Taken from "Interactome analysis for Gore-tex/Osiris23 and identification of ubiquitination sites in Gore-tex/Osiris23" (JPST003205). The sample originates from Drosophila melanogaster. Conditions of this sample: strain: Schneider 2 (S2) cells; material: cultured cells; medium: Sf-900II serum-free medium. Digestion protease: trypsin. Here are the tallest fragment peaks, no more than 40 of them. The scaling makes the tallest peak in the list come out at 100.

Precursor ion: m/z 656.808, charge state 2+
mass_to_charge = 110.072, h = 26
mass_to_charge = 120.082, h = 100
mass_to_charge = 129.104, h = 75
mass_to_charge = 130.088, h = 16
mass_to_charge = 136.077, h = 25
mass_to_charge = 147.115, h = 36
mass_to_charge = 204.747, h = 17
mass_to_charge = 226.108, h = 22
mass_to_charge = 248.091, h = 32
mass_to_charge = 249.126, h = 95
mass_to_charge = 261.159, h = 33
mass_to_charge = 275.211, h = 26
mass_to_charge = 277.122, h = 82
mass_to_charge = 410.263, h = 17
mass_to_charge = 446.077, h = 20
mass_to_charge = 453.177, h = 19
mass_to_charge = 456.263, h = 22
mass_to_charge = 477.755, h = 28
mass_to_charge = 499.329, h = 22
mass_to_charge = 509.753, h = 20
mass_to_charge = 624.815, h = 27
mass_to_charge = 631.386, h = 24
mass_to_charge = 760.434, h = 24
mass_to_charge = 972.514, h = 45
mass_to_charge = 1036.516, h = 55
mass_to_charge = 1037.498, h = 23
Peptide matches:
1) FEEM[Oxidation]EDQLKK 0.99
Mods: oxidation on M4; Molecular formula: C56H89N13O21S; Share of listed intensity explained: 69%; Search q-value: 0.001; Species: Drosophila melanogaster
Assigned peaks: 120.082 is imm. F, 129.104 is y1-H2O, 130.088 is y1-NH3, 147.115 is y1, 249.126 is a2, 275.211 is y2, 277.122 is b2, 499.329 is y4-NH3, 509.753 is y8-H2O²⁺, 624.815 is precursor-CH4SO²⁺, 631.386 is y5, 760.434 is y6, 972.514 is y8-CH4SO, 1036.516 is y8